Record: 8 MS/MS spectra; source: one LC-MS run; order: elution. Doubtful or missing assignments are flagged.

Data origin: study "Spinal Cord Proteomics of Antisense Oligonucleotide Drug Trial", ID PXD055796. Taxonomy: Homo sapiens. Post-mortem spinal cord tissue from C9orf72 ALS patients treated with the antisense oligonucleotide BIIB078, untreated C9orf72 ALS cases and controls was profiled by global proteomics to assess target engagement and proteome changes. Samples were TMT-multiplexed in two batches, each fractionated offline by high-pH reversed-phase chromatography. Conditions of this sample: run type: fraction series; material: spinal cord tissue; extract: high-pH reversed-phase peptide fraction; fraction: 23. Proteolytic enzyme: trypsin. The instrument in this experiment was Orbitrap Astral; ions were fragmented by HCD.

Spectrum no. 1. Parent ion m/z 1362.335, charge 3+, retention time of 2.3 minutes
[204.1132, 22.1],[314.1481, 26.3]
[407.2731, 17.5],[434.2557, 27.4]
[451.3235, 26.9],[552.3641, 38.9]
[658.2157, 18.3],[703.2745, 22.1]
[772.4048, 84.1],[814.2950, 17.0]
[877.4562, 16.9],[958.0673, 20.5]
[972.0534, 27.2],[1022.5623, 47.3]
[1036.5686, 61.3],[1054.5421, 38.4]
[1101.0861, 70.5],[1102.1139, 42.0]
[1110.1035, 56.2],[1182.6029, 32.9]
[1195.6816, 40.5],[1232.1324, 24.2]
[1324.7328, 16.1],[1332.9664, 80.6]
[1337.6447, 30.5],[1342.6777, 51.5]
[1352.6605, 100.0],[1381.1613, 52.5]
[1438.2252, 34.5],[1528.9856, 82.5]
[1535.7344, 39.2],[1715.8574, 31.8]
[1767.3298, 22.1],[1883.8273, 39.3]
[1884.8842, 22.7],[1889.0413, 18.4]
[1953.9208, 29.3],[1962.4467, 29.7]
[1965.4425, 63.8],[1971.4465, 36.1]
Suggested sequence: [TMTpro]-EAK[TMTpro]EEEGK[TMTpro]EEEGGEEEEAEGGEEETK[TMTpro] with an M+1 precursor
Estimated confidence: fairly high
Next best: none found
Elemental formula: C145[13C]28H275N33[15N]8O70 | Calculated monoisotopic mass: 4082.9922 Da | Explained intensity: 30% | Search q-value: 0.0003 | From protein: Neurofilament heavy polypeptide (NEFH, P12036) | Location: 477-502 | Residues the ladder does not order: A2-E5, G7-E9, G12-A18, E19-E24
Fragment matches: b1 434.2557 | y1 451.3235 | y2 552.3641 | b9²⁺ 972.0534 | b10²⁺ 1036.5686 | b11²⁺ 1101.0861 | y8 1182.6029 | b5 1195.6816 | b6 1324.7328 | b16-H2O²⁺ 1342.6777 | b20-H2O²⁺ 1535.7344 | y15 1883.8273

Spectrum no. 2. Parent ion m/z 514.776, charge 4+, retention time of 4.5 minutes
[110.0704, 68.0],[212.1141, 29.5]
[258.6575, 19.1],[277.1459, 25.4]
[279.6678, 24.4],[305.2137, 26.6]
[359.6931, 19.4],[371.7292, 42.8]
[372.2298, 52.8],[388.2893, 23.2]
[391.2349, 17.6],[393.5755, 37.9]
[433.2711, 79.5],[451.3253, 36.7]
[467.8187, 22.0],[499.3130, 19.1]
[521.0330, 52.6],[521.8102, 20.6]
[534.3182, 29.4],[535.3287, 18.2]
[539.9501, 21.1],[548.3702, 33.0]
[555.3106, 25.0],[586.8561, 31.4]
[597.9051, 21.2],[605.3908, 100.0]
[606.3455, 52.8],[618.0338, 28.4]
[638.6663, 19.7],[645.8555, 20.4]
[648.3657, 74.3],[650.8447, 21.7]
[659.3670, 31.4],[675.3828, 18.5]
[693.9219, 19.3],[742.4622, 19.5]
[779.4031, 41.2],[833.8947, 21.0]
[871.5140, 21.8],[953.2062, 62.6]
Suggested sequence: [TMTpro]-AGTNMMM[Oxidation]VGVHGPK[TMTpro] with an M+2 precursor
Estimated confidence: medium
Next best: [TMTpro]-AGTNMM[Oxidation]MVGVHGPK[TMTpro] with an M+2 precursor (very low)
Localization is not certain.
From protein: Filamin-C (FLNC, Q14315) | Location: 2663-2676
Fragment matches, assuming the first: H immonium 110.0704 | tag ion 305.2137 | y4²⁺ 371.7292 | y4²⁺ iso1 372.2298 | b2 433.2711 | y1 451.3253 | y7²⁺ 499.3130 | b3 534.3182 | y2 548.3702 | y3 605.3908 | b4 648.3657 | y4 742.4622 | b5 779.4031

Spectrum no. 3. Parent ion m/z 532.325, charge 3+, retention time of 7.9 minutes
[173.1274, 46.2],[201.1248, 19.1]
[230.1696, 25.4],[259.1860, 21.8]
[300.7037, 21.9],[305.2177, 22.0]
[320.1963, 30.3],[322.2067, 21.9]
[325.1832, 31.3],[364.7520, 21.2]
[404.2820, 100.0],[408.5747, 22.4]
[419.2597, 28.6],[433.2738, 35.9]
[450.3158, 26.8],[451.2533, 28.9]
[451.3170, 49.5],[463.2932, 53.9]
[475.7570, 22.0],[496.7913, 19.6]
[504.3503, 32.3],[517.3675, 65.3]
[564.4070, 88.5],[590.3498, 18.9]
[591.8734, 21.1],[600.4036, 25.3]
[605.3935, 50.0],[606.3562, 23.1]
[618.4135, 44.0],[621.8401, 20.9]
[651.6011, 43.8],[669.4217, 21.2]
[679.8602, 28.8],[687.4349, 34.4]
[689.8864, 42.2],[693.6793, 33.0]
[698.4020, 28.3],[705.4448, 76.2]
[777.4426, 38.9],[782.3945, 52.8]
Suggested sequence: [TMTpro]-VLTSLGDAT[Dehydrated]K[TMTpro]
Estimated confidence: fairly high
Next best: none found
Elemental formula: C59[13C]14H125N13[15N]4O21 | Calculated monoisotopic mass: 1593.9587 Da | Explained intensity: 34% | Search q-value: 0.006 | From protein: Hemoglobin subunit gamma-1 (HBG1, P69891) | Location: 68-77 | Residues the ladder does not order: G6-D7, A8-T9
Fragment matches: b1 404.2820 | y1 451.3170 | b2 517.3675 | b3-H2O 600.4036 | y3 605.3935 | b3 618.4135 | b4-H2O 687.4349 | b4 705.4448 | y5 777.4426

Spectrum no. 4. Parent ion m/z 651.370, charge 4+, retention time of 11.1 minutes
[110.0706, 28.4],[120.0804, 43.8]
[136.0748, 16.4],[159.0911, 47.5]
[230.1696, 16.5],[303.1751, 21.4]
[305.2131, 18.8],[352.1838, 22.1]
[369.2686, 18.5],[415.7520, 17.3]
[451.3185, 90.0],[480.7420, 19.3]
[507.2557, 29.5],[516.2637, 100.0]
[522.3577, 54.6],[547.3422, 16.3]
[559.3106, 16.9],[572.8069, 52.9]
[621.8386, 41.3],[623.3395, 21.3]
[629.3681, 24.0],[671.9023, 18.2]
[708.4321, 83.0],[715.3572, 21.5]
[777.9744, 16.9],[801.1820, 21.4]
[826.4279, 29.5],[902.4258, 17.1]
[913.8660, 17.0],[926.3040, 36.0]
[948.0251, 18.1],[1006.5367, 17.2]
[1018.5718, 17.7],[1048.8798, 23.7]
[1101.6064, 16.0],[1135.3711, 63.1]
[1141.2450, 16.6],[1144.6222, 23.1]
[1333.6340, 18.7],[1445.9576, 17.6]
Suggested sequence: [TMTpro]-MSHVR[Deamidated]DLPPVSGSIIWAK[TMTpro]
Estimated confidence: very low
Next best: none found
Fragment matches: H immonium 110.0706 | W immonium 159.0911 | tag ion 305.2131 | y1 451.3185 | b6-H2O²⁺ 507.2557 | b6²⁺ 516.2637 | y2 522.3577 | b7²⁺ 572.8069 | y3 708.4321 | y12-NH3²⁺ 777.9744 | b13-NH3²⁺ 826.4279 | b15²⁺ 948.0251 | b7 1144.6222

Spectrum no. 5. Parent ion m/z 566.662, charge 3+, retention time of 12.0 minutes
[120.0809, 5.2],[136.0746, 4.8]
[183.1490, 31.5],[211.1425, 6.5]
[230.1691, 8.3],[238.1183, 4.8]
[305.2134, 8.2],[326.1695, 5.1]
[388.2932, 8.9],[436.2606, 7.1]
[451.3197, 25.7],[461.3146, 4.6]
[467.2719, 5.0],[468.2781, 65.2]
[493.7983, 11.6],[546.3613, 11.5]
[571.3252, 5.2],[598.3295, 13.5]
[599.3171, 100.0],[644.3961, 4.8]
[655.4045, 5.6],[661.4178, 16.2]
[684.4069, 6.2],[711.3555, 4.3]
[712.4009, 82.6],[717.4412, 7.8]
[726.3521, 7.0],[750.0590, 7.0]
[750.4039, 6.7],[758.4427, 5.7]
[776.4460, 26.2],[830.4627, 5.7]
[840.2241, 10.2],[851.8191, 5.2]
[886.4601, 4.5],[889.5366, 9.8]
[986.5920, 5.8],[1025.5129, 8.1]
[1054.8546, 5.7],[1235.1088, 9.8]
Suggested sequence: [TMTpro]-YMLPLDN[Ammonia-loss]LK[TMTpro]
Estimated confidence: medium
Next best: none found
Fragment matches: Y immonium 136.0746 | LP-CO internal 183.1490 | LP internal 211.1425 | tag ion 305.2134 | PLD internal 326.1695 | y5-H2O²⁺ 436.2606 | y1 451.3197 | b1 468.2781 | y6²⁺ 493.7983 | a2 571.3252 | b2 599.3171 | y3-NH3 644.3961 | y3 661.4178 | a3 684.4069 | b3 712.4009 | y4-H2O 758.4427 | y4 776.4460 | y5 889.5366 | y6 986.5920

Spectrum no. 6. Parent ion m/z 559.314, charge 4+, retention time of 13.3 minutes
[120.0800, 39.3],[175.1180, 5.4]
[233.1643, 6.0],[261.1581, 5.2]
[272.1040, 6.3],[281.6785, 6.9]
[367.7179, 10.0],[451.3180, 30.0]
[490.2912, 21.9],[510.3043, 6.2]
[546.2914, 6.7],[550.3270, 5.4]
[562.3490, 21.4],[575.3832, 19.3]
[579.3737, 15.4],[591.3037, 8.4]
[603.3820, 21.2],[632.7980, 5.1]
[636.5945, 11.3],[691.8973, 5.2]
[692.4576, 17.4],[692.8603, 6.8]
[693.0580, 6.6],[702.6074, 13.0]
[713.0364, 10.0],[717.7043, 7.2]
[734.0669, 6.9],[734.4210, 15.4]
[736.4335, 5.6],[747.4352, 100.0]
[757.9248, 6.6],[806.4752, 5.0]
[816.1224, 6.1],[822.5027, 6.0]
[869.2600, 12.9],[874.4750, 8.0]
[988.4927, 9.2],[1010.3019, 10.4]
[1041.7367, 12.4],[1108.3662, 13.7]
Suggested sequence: [TMTpro]-ANIMRMSDGLFLQK[TMTpro] with an M+2 precursor
Estimated confidence: low
Next best: [TMTpro]-AN[Deamidated]IMRMSDGLFLQK[TMTpro] with an M+1 precursor (very low)
Either deamidation, or the instrument picked a heavier isotope.
Fragment matches, assuming the first: F immonium 120.0800 | LF-CO internal 233.1643 | LF internal 261.1581 | y2-NH3²⁺ 281.6785 | y1 451.3180 | b2 490.2912 | b7-NH3²⁺ 546.2914 | y2-NH3 562.3490 | a3 575.3832 | y2 579.3737 | b3 603.3820 | y3 692.4576 | b4 734.4210 | y4-NH3 822.5027

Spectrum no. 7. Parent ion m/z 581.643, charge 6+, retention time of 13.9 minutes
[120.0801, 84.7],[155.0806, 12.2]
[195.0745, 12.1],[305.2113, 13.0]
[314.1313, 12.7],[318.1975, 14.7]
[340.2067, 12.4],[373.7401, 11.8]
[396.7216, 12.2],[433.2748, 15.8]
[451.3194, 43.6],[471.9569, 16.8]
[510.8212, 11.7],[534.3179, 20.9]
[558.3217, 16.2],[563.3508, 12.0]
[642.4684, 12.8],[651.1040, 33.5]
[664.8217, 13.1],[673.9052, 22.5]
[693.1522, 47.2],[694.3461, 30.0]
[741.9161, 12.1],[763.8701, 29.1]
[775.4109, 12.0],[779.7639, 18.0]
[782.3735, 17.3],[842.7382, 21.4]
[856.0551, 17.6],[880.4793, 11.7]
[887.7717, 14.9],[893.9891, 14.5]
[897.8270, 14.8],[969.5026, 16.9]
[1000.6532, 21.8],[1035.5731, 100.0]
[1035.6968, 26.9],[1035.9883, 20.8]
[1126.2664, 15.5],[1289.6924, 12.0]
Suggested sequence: [TMTpro]-AGTFQAFEQFGQQLLAHGHYASPEIK[TMTpro] with an M+1 precursor
Estimated confidence: low
Next best: none found
Fragment matches: F immonium 120.0801 | b2 433.2748 | y1 451.3194 | b3 534.3179 | b6 880.4793

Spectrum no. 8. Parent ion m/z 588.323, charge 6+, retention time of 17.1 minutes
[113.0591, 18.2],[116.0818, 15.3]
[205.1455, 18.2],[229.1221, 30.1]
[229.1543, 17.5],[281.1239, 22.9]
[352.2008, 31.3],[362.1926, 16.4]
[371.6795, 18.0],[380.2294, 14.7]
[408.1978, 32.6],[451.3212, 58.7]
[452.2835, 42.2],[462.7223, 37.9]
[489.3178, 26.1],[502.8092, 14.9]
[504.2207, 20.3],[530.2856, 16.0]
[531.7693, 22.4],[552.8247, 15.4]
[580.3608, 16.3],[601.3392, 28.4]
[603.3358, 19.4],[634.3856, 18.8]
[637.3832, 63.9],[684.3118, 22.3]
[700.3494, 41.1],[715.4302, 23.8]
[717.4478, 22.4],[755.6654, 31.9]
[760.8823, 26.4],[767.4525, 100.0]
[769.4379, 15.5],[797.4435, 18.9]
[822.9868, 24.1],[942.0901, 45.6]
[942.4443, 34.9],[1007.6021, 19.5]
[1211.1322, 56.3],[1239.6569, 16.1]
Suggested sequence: [TMTpro]-FMC[Carbamidomethyl]AQLPNPVLDSISIIDTPGILSGEK[TMTpro] with an M+1 precursor
Estimated confidence: fairly high
Next best: none found
Elemental formula: C145[13C]14H261N33[15N]4O47S2 | Calculated monoisotopic mass: 3522.8963 Da | Explained intensity: 22% | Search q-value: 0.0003 | From protein: EH domain-containing protein 1 (EHD1, Q9H4M9) | Location: 136-162 | Residues the ladder does not order: M2-Q5, L6-T19, G21-S24
Fragment matches: y1 451.3212 | b1 452.2835 | y8²⁺ 552.8247 | y2 580.3608 | y3 637.3832 | b5 942.4443 | y7 1007.6021